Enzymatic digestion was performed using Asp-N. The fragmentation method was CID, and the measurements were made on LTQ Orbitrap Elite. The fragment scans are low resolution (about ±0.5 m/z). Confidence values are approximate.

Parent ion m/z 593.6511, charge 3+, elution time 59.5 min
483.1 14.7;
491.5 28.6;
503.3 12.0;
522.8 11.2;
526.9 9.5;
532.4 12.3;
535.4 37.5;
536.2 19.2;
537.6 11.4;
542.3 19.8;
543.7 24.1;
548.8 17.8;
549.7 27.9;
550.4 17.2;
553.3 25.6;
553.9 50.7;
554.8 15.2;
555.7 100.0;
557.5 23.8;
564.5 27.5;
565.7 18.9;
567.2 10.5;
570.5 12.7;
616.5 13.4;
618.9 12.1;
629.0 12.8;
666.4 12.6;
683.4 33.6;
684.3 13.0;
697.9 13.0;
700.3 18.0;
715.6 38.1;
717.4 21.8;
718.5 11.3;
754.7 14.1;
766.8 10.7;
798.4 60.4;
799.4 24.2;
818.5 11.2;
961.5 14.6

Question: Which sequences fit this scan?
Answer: DRLNAIDYTTLKKNN - 99%

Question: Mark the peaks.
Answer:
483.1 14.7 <unknown>;
491.5 28.6 <y8 2+>;
503.3 12.0 <y4>;
522.8 11.2 <unknown>;
526.9 9.5 <unknown>;
532.4 12.3 <unknown>;
535.4 37.5 <unknown>;
536.2 19.2 <unknown>;
537.6 11.4 <unknown>;
542.3 19.8 <a5>;
543.7 24.1 <unknown>;
548.8 17.8 <y9 2+>;
549.7 27.9 <unknown>;
550.4 17.2 <unknown>;
553.3 25.6 <b5-NH3>;
553.9 50.7 <unknown>;
554.8 15.2 <unknown>;
555.7 100.0 <y14 3+>;
557.5 23.8 <unknown>;
564.5 27.5 <unknown>;
565.7 18.9 <unknown>;
567.2 10.5 <unknown>;
570.5 12.7 <unknown>;
616.5 13.4 <unknown>;
618.9 12.1 <unknown>;
629.0 12.8 <unknown>;
666.4 12.6 <unknown>;
683.4 33.6 <b6>;
684.3 13.0 <b6 M+1>;
697.9 13.0 <y12 2+>;
700.3 18.0 <unknown>;
715.6 38.1 <unknown>;
717.4 21.8 <y6>;
718.5 11.3 <y6 M+1>;
754.7 14.1 <y13 2+>;
766.8 10.7 <unknown>;
798.4 60.4 <b7>;
799.4 24.2 <b7 M+1>;
818.5 11.2 <y7>;
961.5 14.6 <b8>

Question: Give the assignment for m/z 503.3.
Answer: For m/z 503.3, the assignment is y4: the last 4 residues (KKNN), charge 1+.

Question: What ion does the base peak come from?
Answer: The peak at m/z 555.7 belongs to y14 3+, i.e. the last 14 residues (RLNAIDYTTLKKNN), charge 3+.